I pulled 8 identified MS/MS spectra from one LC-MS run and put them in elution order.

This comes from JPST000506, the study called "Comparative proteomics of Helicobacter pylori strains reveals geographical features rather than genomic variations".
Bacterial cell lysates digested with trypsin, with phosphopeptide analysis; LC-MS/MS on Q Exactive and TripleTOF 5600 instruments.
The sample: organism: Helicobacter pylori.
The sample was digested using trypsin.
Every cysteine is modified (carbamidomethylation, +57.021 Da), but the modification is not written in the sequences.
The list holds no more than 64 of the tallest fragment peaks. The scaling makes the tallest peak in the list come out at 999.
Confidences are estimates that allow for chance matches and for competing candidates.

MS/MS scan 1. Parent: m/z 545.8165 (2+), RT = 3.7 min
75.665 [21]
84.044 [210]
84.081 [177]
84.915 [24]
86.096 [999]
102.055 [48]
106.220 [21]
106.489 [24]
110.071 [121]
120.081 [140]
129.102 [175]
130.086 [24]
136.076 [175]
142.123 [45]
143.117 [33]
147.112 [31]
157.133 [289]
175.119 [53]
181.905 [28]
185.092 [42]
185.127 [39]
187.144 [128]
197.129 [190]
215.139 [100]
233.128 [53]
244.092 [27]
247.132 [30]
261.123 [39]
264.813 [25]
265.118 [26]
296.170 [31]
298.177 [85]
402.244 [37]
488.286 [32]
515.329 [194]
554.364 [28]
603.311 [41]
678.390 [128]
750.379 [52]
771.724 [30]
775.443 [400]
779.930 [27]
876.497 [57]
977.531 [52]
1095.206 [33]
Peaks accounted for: 175.12 = y1; 402.24 = y3; 515.33 = y4; 678.39 = y5; 775.44 = y6; 876.50 = y7; 977.53 = y8; 215.14 = b2; 197.13 = b2-H2O; 298.18 = b3-H2O; 187.14 = a2; 233.13 = PY-CO internal; 261.12 = PY internal; 84.04 = immonium Q-NH3; 86.10 = immonium L/I; 136.08 = immonium Y
Proposed sequence: LTTPYLVQR, very strong, 99%
PTMs: none; Measured neutral mass: 1089.618 Da

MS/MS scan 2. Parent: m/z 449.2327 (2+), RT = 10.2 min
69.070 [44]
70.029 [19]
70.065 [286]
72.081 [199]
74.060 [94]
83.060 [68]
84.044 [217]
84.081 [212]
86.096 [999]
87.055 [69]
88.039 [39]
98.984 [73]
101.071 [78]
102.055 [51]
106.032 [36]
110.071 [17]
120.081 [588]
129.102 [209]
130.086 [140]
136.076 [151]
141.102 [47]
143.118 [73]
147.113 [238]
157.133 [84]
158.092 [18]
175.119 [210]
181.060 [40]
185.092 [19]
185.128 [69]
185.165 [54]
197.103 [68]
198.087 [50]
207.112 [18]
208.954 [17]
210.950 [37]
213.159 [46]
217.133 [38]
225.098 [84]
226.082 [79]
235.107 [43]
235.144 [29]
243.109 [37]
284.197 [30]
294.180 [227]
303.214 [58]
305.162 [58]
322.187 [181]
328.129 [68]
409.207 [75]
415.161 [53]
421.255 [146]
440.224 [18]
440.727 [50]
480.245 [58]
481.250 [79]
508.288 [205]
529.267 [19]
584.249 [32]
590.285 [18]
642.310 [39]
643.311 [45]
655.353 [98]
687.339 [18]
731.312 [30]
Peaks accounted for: 175.12 = y1; 322.19 = y2; 421.26 = y3; 508.29 = y4; 655.35 = y5; 243.11 = b2; 158.09 = y1-NH3; 305.16 = y2-NH3; 225.10 = b2-H2O; 226.08 = b2-NH3; 101.07 = a1; 440.22 = precursor-H2O++; 72.08 = immonium V; 84.04 = immonium Q-NH3; 87.06 = immonium N; 120.08 = immonium F
Proposed sequence: QNFSVFR, very strong, 99%
PTMs: none; Measured neutral mass: 896.451 Da

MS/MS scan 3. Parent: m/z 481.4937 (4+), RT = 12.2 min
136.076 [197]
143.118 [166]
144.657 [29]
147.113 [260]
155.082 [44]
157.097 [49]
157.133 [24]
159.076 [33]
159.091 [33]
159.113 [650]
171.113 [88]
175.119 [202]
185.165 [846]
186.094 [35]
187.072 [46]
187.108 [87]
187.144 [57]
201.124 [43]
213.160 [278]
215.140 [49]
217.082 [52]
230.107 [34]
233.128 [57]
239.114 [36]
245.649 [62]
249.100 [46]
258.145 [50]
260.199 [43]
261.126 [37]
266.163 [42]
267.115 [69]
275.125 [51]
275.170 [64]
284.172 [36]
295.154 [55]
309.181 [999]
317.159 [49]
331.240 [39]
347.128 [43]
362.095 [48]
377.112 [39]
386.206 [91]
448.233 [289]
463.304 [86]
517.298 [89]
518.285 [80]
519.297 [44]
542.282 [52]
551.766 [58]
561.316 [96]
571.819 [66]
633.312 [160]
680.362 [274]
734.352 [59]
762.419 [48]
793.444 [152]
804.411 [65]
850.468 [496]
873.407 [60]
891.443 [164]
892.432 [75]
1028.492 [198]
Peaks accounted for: 175.12 = y1; 448.23 = y3; 561.32 = y4; 804.41 = y6; 891.44 = y7; 1028.49 = y8; 213.16 = b2; 185.17 = a2; 136.08 = immonium Y; 159.09 = immonium W
Proposed sequence: VIVGPYEHHSNEISWR, strong, 90%
PTMs: none; Measured neutral mass: 1921.946 Da
Probably co-isolated: IGLYLEQK, 2+, precursor 482.28. Ions: 147.11 = y1; 171.11 = b2; 275.17 = y2; 517.30 = y4; 680.36 = y5; 793.44 = y6; 850.47 = y7

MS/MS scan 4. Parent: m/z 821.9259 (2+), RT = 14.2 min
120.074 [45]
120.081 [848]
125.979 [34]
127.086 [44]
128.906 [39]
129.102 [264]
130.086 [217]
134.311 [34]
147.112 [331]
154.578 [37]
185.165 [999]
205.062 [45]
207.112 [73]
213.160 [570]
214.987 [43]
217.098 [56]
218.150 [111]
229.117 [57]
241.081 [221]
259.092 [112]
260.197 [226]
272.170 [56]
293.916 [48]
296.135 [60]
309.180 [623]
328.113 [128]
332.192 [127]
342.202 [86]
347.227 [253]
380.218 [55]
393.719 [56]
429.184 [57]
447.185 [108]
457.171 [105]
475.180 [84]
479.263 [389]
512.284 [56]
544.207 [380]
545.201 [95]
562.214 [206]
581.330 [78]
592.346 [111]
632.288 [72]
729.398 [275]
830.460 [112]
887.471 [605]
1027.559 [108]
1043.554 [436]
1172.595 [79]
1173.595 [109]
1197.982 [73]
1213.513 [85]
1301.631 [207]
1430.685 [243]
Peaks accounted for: 147.11 = y1; 218.15 = y2; 332.19 = y3; 479.26 = y4; 592.35 = y5; 729.40 = y6; 830.46 = y7; 887.47 = y8; 1043.55 = y10; 1172.60 = y11; 1301.63 = y12; 1430.69 = y13; 213.16 = b2; 342.20 = b3; 129.10 = y1-H2O; 130.09 = y1-NH3; 185.17 = a2; 229.12 = VE internal; 241.08 = EE-H2O internal; 259.09 = EE internal; 296.14 = GTH internal; 120.08 = immonium F; 1173.60 = y11 M+1
Proposed sequence: LVEEEGVGTHIFNAK, very strong, 99%
PTMs: none; Measured neutral mass: 1641.837 Da

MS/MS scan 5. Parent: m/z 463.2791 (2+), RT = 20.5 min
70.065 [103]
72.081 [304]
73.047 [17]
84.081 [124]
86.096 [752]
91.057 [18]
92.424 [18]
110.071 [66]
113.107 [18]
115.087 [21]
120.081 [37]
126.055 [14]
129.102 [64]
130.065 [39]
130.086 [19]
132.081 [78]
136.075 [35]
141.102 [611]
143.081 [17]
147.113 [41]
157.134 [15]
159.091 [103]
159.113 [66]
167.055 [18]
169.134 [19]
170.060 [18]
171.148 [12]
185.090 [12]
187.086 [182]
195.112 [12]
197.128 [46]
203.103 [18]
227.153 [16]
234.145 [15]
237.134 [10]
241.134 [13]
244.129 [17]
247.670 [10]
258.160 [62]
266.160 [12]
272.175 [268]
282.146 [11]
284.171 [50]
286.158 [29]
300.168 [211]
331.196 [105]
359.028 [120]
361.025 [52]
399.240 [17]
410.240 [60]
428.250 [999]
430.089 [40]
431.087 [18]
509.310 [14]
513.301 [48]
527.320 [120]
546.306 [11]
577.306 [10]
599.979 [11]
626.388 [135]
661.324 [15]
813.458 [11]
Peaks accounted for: 147.11 = y1; 234.15 = y2; 331.20 = y3; 428.25 = y4; 527.32 = y5; 626.39 = y6; 300.17 = b2; 399.24 = b3; 129.10 = y1-H2O; 130.09 = y1-NH3; 410.24 = y4-H2O; 509.31 = y5-H2O; 272.18 = a2; 169.13 = VP-CO internal; 195.11 = PP internal; 197.13 = VP internal; 258.16 = WV-CO internal; 282.15 = PPS internal; 286.16 = WV internal; 70.07 = immonium P; 72.08 = immonium V; 84.08 = immonium K-NH3; 86.10 = immonium L/I; 159.09 = immonium W
Proposed sequence: LWVVPPSK, very strong, 99%
PTMs: none; Measured neutral mass: 924.544 Da

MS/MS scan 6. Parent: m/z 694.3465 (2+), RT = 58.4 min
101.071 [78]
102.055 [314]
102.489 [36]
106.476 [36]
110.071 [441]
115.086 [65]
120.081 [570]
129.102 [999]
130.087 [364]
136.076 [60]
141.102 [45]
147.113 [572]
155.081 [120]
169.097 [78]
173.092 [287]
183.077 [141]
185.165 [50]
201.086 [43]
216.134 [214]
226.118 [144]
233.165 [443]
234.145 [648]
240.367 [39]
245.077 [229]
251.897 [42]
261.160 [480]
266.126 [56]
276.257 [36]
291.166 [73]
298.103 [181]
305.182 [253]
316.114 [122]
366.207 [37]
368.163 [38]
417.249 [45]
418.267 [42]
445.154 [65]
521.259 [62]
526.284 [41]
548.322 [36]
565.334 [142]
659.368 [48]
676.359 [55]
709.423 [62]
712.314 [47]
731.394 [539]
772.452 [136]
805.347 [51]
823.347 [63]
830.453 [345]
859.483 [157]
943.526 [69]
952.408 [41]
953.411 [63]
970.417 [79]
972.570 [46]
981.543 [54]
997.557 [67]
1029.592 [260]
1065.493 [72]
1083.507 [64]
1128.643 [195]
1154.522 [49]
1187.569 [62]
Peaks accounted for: 147.11 = y1; 234.15 = y2; 305.18 = y3; 418.27 = y4; 565.33 = y5; 830.45 = y7; 943.53 = y8; 201.09 = b2; 316.11 = b3; 445.15 = b4; 823.35 = b7; 970.42 = b8; 1083.51 = b9; 129.10 = y1-H2O; 130.09 = y1-NH3; 216.13 = y2-H2O; 676.36 = y6-NH3; 183.08 = b2-H2O; 298.10 = b3-H2O; 805.35 = b7-H2O; 952.41 = b8-H2O; 953.41 = b8-NH3; 1065.49 = b9-H2O; 102.06 = a1; 173.09 = a2; 245.08 = DE internal; 266.13 = HQ internal; 101.07 = immonium Q; 110.07 = immonium H; 120.08 = immonium F
Proposed sequence: EADELHQFLASK, very strong, 99%
PTMs: none; Measured neutral mass: 1386.678 Da
Probably co-isolated: FLVGLKPLTEGSK, 2+, precursor 694.91. Ions: 261.16 = b2; 291.17 = y3; 417.25 = b4; 521.26 = y5; 731.39 = y7; 859.48 = y8; 972.57 = y9; 1029.59 = y10

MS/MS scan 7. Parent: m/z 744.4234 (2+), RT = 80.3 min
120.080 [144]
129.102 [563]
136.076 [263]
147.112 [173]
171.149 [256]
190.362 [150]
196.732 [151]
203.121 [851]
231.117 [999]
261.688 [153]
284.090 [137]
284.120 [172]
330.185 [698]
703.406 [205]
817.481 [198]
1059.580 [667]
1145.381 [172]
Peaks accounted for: 147.11 = y1; 703.41 = y7; 1059.58 = y10; 231.12 = b2; 330.19 = b3; 129.10 = y1-H2O; 203.12 = a2
Proposed sequence: MVVVGWLGVNSAKK, strong, 90%
PTMs: none; Measured neutral mass: 1486.832 Da

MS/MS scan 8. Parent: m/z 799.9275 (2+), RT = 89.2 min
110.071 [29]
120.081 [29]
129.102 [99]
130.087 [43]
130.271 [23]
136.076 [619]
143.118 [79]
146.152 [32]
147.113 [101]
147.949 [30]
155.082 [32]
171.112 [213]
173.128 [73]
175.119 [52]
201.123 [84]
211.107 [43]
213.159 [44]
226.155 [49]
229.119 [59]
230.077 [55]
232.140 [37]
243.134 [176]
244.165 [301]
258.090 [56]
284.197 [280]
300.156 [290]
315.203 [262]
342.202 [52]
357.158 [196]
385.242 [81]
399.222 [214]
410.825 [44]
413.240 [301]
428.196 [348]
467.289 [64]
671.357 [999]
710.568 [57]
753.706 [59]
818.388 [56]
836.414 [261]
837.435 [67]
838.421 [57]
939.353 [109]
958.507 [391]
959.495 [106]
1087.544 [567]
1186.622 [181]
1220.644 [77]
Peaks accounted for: 147.11 = y1; 244.17 = y2; 315.20 = y3; 671.36 = y6; 958.51 = y9; 1087.54 = y10; 1186.62 = y11; 171.11 = b2; 284.20 = b3; 413.24 = b4; 129.10 = y1-H2O; 130.09 = y1-NH3; 226.16 = y2-H2O; 143.12 = a2; 385.24 = a4; 173.13 = SI-CO internal; 201.12 = SI internal; 211.11 = EV-H2O internal; 229.12 = EV internal; 243.13 = LE internal; 258.09 = PC internal; 300.16 = GLE internal; 342.20 = LEV internal; 357.16 = PCV internal; 399.22 = GLEV internal; 428.20 = PCVA internal
Proposed sequence: LGLEVESSIPCVAPK, very strong, 99%
PTMs: only the fixed ones; Measured neutral mass: 1597.840 Da